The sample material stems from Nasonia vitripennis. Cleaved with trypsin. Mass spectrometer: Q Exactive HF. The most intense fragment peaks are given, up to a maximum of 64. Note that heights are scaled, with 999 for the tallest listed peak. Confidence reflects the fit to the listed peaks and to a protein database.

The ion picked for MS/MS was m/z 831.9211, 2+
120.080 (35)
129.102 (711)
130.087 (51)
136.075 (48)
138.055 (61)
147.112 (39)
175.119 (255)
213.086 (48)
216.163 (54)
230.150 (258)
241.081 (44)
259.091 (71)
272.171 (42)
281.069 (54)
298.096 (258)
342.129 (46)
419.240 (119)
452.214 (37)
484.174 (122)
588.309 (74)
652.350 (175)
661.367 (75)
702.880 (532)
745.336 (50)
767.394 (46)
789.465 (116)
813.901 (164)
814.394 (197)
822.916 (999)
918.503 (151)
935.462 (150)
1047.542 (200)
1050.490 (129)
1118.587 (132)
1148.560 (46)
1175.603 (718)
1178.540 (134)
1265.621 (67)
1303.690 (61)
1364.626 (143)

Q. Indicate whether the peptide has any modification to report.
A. No modifications to list.

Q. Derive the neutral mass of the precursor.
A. Applying (m/z − 1.00728) × 2 yields 1661.828 Da.

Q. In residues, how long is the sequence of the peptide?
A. Residues: 14.

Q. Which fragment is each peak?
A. y1 = 175.119 | y3 = 419.240 | y5 = 661.367 | y6 = 789.465 | y7 = 918.503 | y8 = 1047.542 | y9 = 1118.587 | y10 = 1175.603 | y10++ = 588.309 | y11 = 1303.690 | y11++ = 652.350 | y12++ = 702.880 | y13++ = 767.394 | b2 = 259.091 | b7 = 745.336 | b2-H2O = 241.081 | b3-H2O = 342.129 | prec-H2O++ = 822.916 | internal TK = 230.150

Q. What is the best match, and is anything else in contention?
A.
#1 EETKGAEEKLEMIR | 0.99
Apparently also in the isolation window: C[+57.0215]HWQDQYNNQIR (2+), giving b2 = 298.096 | b3 = 484.174 | y7 = 935.462 | y8 = 1050.490 | y10 = 1364.626